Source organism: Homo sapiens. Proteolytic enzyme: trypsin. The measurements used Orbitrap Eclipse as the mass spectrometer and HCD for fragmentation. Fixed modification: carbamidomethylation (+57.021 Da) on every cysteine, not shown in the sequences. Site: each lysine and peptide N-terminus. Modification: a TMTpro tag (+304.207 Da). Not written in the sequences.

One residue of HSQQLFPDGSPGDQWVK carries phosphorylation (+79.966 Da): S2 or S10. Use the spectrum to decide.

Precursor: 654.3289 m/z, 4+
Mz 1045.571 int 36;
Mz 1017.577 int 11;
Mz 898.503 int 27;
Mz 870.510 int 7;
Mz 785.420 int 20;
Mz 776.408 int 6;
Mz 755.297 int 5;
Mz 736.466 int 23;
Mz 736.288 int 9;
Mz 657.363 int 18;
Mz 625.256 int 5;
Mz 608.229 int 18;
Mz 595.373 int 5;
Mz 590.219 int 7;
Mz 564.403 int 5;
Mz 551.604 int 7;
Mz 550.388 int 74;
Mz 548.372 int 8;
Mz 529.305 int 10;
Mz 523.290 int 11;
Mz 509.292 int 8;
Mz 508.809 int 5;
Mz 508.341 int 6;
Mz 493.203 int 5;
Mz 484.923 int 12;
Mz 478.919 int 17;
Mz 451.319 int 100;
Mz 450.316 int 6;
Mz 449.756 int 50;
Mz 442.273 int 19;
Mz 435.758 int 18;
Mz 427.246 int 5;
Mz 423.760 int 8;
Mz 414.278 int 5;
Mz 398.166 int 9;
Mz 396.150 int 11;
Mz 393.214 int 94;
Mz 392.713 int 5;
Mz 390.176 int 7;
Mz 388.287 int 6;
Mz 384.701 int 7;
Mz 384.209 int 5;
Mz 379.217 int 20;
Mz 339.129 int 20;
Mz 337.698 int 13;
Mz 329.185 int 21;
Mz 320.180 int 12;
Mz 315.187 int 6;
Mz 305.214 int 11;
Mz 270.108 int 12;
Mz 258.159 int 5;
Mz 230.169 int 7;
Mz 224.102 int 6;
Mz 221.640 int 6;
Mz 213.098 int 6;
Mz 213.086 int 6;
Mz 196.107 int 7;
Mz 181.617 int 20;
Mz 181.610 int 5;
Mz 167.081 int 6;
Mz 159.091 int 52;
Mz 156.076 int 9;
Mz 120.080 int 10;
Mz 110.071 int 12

So it is S10: HSQQLFPDGS[+79.9663]PGDQWVK. Looking at b4++ at 393.214, b5++ at 449.756 and b6 at 1045.571, the match is with S10, not with S2.

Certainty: 99%
Ions assigned: y1 = 451.319; y2 = 550.388; y3 = 736.466; b1 = 442.273; b1++ = 221.640; b2 = 529.305; b3 = 657.363; b3++ = 329.185; b4 = 785.420; b4++ = 393.214; b5 = 898.503; b5++ = 449.756; b6 = 1045.571; b6++ = 523.290; b3-H2O++ = 320.180; b4-H2O++ = 384.209; b4-NH3++ = 384.701; a1 = 414.278; a5 = 870.510; a6 = 1017.577; int. PD = 213.086; int. PDG = 270.108; int. PGDQ = 398.166; Imm-H = 110.071; Imm-F = 120.080; Imm-W = 159.091; whole tag = 305.214